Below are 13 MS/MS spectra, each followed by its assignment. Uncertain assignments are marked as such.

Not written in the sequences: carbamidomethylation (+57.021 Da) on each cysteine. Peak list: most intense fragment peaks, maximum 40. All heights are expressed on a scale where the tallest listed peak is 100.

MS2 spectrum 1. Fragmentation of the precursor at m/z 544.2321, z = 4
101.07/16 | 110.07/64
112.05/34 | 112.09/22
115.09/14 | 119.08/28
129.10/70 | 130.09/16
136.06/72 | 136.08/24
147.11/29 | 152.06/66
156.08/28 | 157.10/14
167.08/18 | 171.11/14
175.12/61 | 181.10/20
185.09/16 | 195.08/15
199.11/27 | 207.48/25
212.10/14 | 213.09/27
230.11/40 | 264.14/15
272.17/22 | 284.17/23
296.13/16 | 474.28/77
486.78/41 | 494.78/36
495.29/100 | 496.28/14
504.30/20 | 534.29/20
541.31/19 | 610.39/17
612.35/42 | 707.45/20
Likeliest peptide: TQIKDS(+79.97)DS(+79.97)DPDTVASGLHK, probability 45%; else TQIKDSDS(+79.97)DPDT(+79.97)VASGLHK, probability 25%; else TQIKDS(+79.97)DSDPDT(+79.97)VASGLHK, probability 15%
Positional isomers that this scan does not fully resolve.
Protein's organism: Neurospora crassa
Annotation for the leading candidate:
ion	m/z
imm(Q)	101.07
imm(H)	110.07
y1-H2O	129.10
y1-NH3	130.09
y1	147.11
b2-H2O	212.10
b2-NH3	213.09
b2	230.11
y2	284.17
y5	541.31
y6	612.35

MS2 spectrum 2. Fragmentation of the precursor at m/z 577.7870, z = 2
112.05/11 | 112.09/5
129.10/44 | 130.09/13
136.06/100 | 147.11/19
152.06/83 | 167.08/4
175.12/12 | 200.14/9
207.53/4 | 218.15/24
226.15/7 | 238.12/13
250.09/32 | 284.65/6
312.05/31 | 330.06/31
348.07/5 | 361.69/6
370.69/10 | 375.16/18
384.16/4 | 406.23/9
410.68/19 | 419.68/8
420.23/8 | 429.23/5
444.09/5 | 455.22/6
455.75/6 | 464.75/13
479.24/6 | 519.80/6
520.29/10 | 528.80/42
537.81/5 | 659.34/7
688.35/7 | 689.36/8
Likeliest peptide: RRAS(+79.97)DTAVAK, probability 85%; else RRASDT(+79.97)AVAK, probability 10%
Positional isomers that this scan does not fully resolve.
Protein's organism: Neurospora crassa
Annotation for the leading candidate:
ion	m/z
imm(R-NH3)	112.09
y1-H2O	129.10
y1-NH3	130.09
y1	147.11
y2-H2O	200.14
y2	218.15
b5-H3PO4++	284.65
b7-H3PO4++	370.69
b6-H2O++	375.16
b6++	384.16
b7-H2O++	410.68
b7++	419.68
b8-H3PO4++	420.23
b9-H3PO4++	455.75
p-H3PO4++	528.80

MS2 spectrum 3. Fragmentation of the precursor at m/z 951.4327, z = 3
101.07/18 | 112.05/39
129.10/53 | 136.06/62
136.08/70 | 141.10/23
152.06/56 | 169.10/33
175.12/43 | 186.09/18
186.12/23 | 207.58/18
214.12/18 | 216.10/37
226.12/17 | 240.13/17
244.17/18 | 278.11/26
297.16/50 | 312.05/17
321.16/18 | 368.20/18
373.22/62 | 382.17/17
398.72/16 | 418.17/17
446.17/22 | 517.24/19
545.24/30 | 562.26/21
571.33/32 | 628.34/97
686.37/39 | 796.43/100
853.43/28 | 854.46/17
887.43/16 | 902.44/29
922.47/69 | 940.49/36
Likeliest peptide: GGAYNVATTNPAQASS(+79.97)DNLGSPAGPTPTR, probability 25%; else GGAYNVATTNPAQAS(+79.97)SDNLGSPAGPTPTR, probability 25%; else GGAYNVATTNPAQASSDNLGS(+79.97)PAGPTPTR, probability 15%; else GGAYNVATT(+79.97)NPAQASSDNLGSPAGPTPTR, probability 10%; else other, probability 25%
Positional isomers that this scan does not fully resolve.
Annotation for the leading candidate:
ion	m/z
imm(Q)	101.07
imm(Y)	136.08
internal-PA-CO	141.10
internal-PA	169.10
y1	175.12
b3	186.09
internal-NV-CO	186.12
internal-NV	214.12
internal-TN	216.10
internal-PAG	226.12
internal-YN	278.11
internal-PAQ	297.16
internal-PAQA	368.20
y3	373.22
y8++	398.72
b5-NH3	446.17
b6-NH3	545.24
b6	562.26
y5	571.33
y6	628.34
y8	796.43
y10-H2O	922.47
y10	940.49

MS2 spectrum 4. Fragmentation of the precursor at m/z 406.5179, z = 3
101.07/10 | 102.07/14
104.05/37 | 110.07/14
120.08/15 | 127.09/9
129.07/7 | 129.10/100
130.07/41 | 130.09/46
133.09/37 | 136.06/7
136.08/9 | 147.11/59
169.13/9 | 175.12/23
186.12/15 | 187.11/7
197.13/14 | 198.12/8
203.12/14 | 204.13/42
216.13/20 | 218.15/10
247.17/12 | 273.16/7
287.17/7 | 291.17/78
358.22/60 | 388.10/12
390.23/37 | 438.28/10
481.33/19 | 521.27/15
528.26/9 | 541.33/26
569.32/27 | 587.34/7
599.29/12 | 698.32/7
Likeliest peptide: SKS(+79.97)WGAMVSGK, probability 80%; else S(+79.97)KSWGAMVSGK, probability 20%
Positional isomers that this scan does not fully resolve.
Protein's organism: Neurospora crassa
Annotation for the leading candidate:
ion	m/z
internal-GA-CO	101.07
imm(M)	104.05
internal-GA	129.07
y1-H2O	129.10
y1-NH3	130.09
y1	147.11
y2-H2O	186.12
y2-NH3	187.11
b2-H2O	198.12
y2	204.13
b2	216.13
y3-H2O	273.16
y3	291.17
y4	390.23
y5	521.27
b5-H3PO4	528.26
b6-H3PO4	599.29

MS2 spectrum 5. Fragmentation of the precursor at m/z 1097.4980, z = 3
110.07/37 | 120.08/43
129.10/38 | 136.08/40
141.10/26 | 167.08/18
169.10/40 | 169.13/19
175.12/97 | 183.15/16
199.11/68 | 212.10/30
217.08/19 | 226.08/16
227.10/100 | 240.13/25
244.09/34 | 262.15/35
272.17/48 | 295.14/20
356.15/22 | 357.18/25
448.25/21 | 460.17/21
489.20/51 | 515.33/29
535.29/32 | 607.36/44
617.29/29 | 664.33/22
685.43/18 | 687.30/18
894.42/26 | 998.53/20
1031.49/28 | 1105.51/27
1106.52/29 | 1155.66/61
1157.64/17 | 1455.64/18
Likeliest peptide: PEETFT(+79.97)PIGQKVEDIAPAAADAQAEDDEPR, probability 50%; else PEET(+79.97)FTPIGQKVEDIAPAAADAQAEDDEPR, probability 5%; else other, probability 45%
Positional isomers that this scan does not fully resolve.
Annotation for the leading candidate:
ion	m/z
imm(F)	120.08
y1	175.12
a2	199.11
b2	227.10
internal-APA	240.13
y2	272.17
b3	356.15
b6-H3PO4	687.30
y14	1455.64

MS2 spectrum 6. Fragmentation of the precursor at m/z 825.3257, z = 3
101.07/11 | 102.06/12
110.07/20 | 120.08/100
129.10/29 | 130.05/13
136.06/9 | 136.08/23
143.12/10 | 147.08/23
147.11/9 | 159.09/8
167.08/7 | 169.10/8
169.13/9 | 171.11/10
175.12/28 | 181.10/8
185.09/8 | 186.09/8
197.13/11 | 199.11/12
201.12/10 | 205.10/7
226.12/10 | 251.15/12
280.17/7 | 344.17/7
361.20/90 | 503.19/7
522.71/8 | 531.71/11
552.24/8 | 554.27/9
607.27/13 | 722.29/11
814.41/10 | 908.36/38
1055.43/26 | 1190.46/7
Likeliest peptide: IHEDGS(+79.97)SEEGGAGLFGEDMDWR, probability 50%; else IHEDGSS(+79.97)EEGGAGLFGEDMDWR, probability 40%
Positional isomers that this scan does not fully resolve.
Protein's organism: Neurospora crassa
Annotation for the leading candidate:
ion	m/z
imm(E)	102.06
imm(H)	110.07
imm(F)	120.08
internal-GL-CO	143.12
imm(W)	159.09
internal-GL	171.11
y1	175.12
internal-GGA	186.09
internal-FG	205.10
b2	251.15
y2-NH3	344.17
y2	361.20
b5	552.24
y4	607.27
y5	722.29
y7	908.36
y8	1055.43

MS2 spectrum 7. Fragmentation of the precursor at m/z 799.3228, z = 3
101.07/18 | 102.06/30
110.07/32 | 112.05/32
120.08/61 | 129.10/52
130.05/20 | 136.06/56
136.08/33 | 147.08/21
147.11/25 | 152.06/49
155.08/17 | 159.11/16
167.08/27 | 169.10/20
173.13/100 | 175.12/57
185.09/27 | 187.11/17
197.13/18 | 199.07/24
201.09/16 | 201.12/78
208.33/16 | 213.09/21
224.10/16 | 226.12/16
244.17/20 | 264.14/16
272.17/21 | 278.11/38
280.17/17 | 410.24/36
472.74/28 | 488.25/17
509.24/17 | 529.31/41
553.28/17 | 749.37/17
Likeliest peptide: YGGLPSDNGS(+79.97)T(+79.97)PDPFSDPKER, probability 20%; else YGGLPSDNGST(+79.97)PDPFS(+79.97)DPKER, probability 15%; else YGGLPS(+79.97)DNGST(+79.97)PDPFSDPKER, probability 10%; else YGGLPS(+79.97)DNGS(+79.97)TPDPFSDPKER, probability 5%; else other, probability 50%
Positional isomers that this scan does not fully resolve.
Annotation for the leading candidate:
ion	m/z
imm(E)	102.06
imm(F)	120.08
imm(Y)	136.08
y1	175.12
b3	278.11
b5	488.25
y4	529.31

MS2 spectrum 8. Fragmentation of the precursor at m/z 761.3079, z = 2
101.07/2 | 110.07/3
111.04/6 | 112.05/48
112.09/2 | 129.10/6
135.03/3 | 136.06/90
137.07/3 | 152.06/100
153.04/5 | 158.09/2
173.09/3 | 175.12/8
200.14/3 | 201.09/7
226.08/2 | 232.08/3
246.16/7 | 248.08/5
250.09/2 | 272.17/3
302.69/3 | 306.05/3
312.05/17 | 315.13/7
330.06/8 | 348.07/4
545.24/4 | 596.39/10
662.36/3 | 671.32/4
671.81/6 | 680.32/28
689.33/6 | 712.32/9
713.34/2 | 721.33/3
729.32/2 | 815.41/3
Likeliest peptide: RGSFDQAS(+79.97)AM(+15.99)EAR, probability 40%; else RGS(+79.97)FDQASAM(+15.99)EAR, probability 20%; else other, probability 40%
Positional isomers that this scan does not fully resolve.
Annotation for the leading candidate:
ion	m/z
imm(Q)	101.07
imm(R-NH3)	112.09
y1-NH3	158.09
y1	175.12
y2	246.16
b5-H2O	545.24
p-H3PO4++	712.32
p-CH4SO++	729.32

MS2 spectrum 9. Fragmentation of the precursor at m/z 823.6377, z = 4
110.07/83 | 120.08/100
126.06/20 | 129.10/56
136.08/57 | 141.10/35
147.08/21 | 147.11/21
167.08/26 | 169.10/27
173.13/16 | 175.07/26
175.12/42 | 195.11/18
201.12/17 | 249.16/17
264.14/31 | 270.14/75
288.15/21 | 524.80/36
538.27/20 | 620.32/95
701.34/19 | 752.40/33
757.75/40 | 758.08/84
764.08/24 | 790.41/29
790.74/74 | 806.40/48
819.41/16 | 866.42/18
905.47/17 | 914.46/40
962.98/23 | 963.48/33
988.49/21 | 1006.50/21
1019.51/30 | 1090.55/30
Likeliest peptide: SSLYGSRPAS(+79.97)PPSPPPVGSYHANVWPFSNR, probability 55%; else SSLYGSRPASPPS(+79.97)PPPVGSYHANVWPFSNR, probability 20%; else SSLYGS(+79.97)RPASPPSPPPVGSYHANVWPFSNR, probability 10%
Positional isomers that this scan does not fully resolve.
Protein's organism: Neurospora crassa
Annotation for the leading candidate:
ion	m/z
imm(H)	110.07
imm(F)	120.08
imm(Y)	136.08
internal-PA-CO	141.10
a2	147.08
internal-PA	169.10
internal-SL-CO	173.13
b2	175.07
y1	175.12
internal-PP	195.11
internal-SL	201.12
b3-H2O	270.14
b3	288.15
y5	620.32
y6	806.40
y7	905.47
y16++	914.46
y17++	962.98
y17++ 13C	963.48
b10-H3PO4	988.49
y18++	1006.50
y8	1019.51
y9	1090.55

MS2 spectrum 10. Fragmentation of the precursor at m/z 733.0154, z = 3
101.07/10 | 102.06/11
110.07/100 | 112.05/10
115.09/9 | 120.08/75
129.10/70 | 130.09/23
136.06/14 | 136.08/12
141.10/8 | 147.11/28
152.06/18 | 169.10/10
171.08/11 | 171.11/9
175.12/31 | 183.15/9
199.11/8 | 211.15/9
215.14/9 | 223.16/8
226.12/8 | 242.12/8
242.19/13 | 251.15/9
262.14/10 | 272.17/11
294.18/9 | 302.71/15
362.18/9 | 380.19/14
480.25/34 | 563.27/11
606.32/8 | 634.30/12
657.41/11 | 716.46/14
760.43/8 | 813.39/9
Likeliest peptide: KLS(+79.97)IDHFTTDTRPNGTADK, probability 25%; else KLSIDHFTT(+79.97)DTRPNGTADK, probability 20%; else KLSIDHFT(+79.97)TDTRPNGTADK, probability 15%; else other, probability 40%
Positional isomers that this scan does not fully resolve.
Annotation for the leading candidate:
ion	m/z
imm(H)	110.07
imm(F)	120.08
y1-H2O	129.10
y1-NH3	130.09
y1	147.11
b2	242.19
y2	262.14
y9++	480.25

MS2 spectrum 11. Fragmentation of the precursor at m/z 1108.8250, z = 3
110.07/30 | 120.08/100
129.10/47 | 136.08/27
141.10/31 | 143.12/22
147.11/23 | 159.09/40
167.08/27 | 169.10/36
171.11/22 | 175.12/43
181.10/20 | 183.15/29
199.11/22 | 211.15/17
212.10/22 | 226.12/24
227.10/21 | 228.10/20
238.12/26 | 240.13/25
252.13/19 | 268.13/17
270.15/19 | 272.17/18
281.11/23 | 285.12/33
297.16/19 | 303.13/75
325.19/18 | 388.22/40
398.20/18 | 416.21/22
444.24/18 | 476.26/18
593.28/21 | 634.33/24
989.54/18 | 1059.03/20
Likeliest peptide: none found

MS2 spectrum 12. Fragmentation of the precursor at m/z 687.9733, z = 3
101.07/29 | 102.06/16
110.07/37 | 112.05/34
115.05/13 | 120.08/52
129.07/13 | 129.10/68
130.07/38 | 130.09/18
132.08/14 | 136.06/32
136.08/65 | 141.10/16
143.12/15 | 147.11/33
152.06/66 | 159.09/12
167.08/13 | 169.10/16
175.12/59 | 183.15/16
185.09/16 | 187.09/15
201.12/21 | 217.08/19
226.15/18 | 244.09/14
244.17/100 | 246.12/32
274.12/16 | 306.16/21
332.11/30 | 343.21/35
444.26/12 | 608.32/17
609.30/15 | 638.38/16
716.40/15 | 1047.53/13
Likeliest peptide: ASQLHAPSAYYS(+79.97)PAESFR, probability 35%; else ASQLHAPSAY(+79.97)YSPAESFR, probability 10%; else ASQLHAPS(+79.97)AYYSPAESFR, probability 10%; else ASQLHAPSAYY(+79.97)SPAESFR, probability 5%; else other, probability 40%
Positional isomers that this scan does not fully resolve.
Annotation for the leading candidate:
ion	m/z
imm(Q)	101.07
imm(E)	102.06
imm(H)	110.07
imm(F)	120.08
imm(Y)	136.08
y1	175.12
b6	608.32
y5	609.30

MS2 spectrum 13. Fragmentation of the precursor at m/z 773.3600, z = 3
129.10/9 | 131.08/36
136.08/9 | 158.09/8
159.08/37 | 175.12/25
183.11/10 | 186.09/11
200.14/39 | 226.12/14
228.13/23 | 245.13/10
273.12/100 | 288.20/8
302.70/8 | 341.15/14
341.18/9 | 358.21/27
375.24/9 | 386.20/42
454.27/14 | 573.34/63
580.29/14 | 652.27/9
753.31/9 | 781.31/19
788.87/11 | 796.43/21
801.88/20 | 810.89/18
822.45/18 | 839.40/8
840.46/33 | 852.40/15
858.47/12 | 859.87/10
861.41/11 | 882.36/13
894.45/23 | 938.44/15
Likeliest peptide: SANLITPQDSSHEPTS(+79.97)PTSLR, probability 75%; else SANLITPQDSSHEPT(+79.97)SPTSLR, probability 10%; else SANLITPQDSS(+79.97)HEPTSPTSLR, probability 5%; else SANLITPQDS(+79.97)SHEPTSPTSLR, probability 5%
Positional isomers that this scan does not fully resolve.
Protein's organism: Neurospora crassa
Annotation for the leading candidate:
ion	m/z
a2	131.08
y1-NH3	158.09
b2	159.08
y1	175.12
internal-AN	186.09
internal-NL-CO	200.14
internal-PQ	226.12
internal-NL	228.13
a3	245.13
b3	273.12
y2	288.20
internal-PQD	341.15
y3-NH3	358.21
y3	375.24
b4	386.20
y5	573.34
internal-PQDSSH	652.27
y15-H3PO4++	810.89
y8-H3PO4	840.46
y15++	859.87
y16-H3PO4++	861.41
y8	938.44

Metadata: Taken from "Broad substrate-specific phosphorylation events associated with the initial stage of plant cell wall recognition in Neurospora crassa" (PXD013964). Organism(s): Neurospora crassa. Proteins were digested with trypsin. These spectra were measured on Q Exactive.